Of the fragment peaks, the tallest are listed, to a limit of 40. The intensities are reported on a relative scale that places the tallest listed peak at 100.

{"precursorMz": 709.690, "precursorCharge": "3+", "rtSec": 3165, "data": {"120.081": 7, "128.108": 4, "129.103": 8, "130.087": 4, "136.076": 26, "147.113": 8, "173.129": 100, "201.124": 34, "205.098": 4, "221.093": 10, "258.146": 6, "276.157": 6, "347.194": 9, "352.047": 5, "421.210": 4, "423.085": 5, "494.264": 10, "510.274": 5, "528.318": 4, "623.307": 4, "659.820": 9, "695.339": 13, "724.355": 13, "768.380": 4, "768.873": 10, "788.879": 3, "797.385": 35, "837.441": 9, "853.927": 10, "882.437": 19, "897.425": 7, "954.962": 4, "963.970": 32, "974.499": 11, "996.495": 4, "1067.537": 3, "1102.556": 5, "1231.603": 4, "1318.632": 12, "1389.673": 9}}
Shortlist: {"TVYGLGFASEQHLTQ[+0.9840]FAEK": "almost certain, 99%"}
Modified residues: deamidation on Q15; Monoisotopic mass: 2126.0320 Da; Intensity explained: 91%; Protein's organism: Homo sapiens; Observed mass: 2126.048 Da; Order not fixed by the main ion series: T1-V2
Explained peaks:
y1: 147.113
y2: 276.157
y3: 347.194
y4: 494.264
y5: 623.307
y6: 724.355
y7: 837.441
y8: 974.499
y9: 1102.556
y10: 1231.603
y11: 1318.632
y11 2+: 659.820
y12: 1389.673
y12 2+: 695.339
y13 2+: 768.873
y14 2+: 797.385
y15 2+: 853.927
y16 2+: 882.437
y17 2+: 963.970
b2: 201.124
b4: 421.210
y1-H2O: 129.103
y1-NH3: 130.087
y2-H2O: 258.146
y17-H2O 2+: 954.962
a2: 173.129
int. GF: 205.098
int. YG: 221.093
imm. F: 120.081
imm. Y: 136.076

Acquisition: Biological source: Homo sapiens. Fragmentation was carried out by HCD.